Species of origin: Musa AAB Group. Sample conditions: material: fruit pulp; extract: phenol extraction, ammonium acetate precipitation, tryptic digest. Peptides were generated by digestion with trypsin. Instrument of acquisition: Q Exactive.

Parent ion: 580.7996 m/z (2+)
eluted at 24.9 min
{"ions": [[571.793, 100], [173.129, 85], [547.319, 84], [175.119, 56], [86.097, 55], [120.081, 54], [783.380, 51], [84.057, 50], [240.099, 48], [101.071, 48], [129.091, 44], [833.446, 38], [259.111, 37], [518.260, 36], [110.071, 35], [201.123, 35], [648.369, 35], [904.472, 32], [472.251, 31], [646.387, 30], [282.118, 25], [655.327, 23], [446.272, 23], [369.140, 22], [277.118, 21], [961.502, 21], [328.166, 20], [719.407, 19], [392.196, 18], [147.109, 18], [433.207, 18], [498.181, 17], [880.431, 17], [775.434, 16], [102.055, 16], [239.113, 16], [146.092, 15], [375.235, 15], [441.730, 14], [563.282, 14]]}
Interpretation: QQEEVTASLR
Conf.: 0.99
Alternative assignments: n/a
PTMs: none
Chemical formula: C47H81N15O19
Precursor neutral mass: 1159.585 Da
Order taken from the database: S8-L9
Fragment assignments: 86.097 [imm. L/I] | 101.071 [a1] | 102.055 [imm. E] | 173.129 [int VT-28] | 175.119 [y1] | 201.123 [int VT] | 239.113 [b2-18] | 240.099 [b2-17] | 369.140 [b3-17] | 375.235 [y3] | 446.272 [y4] | 498.181 [b4-17] | 547.319 [y5] | 571.793 [p-18^2+] | 646.387 [y6] | 775.434 [y7] | 904.472 [y8]